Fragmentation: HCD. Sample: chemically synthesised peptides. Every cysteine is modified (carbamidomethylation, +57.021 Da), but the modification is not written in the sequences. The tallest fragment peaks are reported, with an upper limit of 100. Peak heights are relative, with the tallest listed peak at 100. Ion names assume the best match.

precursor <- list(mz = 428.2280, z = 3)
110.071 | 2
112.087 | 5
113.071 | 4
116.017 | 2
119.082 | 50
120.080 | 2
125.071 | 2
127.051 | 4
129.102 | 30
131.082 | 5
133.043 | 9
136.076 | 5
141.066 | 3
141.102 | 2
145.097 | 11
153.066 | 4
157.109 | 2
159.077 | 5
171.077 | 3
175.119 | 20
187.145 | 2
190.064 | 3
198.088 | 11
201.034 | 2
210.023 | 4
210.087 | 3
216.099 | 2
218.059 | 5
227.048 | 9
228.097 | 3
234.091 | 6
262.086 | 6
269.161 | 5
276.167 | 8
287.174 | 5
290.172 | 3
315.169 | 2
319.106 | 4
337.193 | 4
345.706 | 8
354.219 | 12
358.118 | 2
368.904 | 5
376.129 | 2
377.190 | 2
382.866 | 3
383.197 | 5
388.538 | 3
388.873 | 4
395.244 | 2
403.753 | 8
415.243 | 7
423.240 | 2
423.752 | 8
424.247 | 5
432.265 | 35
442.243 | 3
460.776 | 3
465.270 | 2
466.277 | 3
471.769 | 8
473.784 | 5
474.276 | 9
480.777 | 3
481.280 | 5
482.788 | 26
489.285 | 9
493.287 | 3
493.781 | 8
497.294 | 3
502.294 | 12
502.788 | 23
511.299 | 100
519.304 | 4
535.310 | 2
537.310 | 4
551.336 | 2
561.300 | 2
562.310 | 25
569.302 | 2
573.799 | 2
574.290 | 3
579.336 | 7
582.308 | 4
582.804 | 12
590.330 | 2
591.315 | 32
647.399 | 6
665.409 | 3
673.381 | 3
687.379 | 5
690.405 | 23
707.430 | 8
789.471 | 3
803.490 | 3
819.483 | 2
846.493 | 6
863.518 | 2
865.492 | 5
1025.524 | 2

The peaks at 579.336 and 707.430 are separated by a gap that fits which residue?
The peaks are 128.094 apart, matching lysine (K) with residue mass 128.095.

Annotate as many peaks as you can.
{"175.119": "y(1) +R", "276.167": "y(2) +T", "432.265": "y(3) +R", "579.336": "y(4) +F", "290.172": "y(4)++", "707.430": "y(5) +K", "354.219": "y(5)++", "403.753": "y(6)++ +V", "863.518": "y(7) +G", "482.788": "y(8)++ +T", "511.299": "y(9)++ +G", "591.315": "y(10)++ +C", "262.086": "b(2) +TC", "319.106": "b(3) +G", "157.109": "y(1)-H2O", "415.243": "y(3)-NH3", "562.310": "y(4)-NH3", "690.405": "y(5)-NH3", "345.706": "y(5)-NH3++", "789.471": "y(6)-NH3", "395.244": "y(6)-NH3++", "846.493": "y(7)-NH3", "423.752": "y(7)-NH3++", "473.784": "y(8)-H2O++", "474.276": "y(8)-NH3++", "502.294": "y(9)-H2O++", "502.788": "y(9)-NH3++", "582.308": "y(10)-H2O++", "582.804": "y(10)-NH3++", "234.091": "a(2)", "131.082": "internal GT-CO", "141.066": "internal GT-H2O", "159.077": "internal GT", "190.064": "internal CG-CO", "198.088": "internal GTG-H2O", "216.099": "internal GTG", "218.059": "internal CG", "376.129": "internal CGTG", "112.087": "Imm-R-NH3", "120.080": "Imm-F", "133.043": "Imm-C(cam)"}

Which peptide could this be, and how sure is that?
1) TCGTGVKFRTR (0.99)

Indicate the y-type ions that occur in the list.
y1, y2, y3, y4, y5, y6, y7, y8, y9 and y10.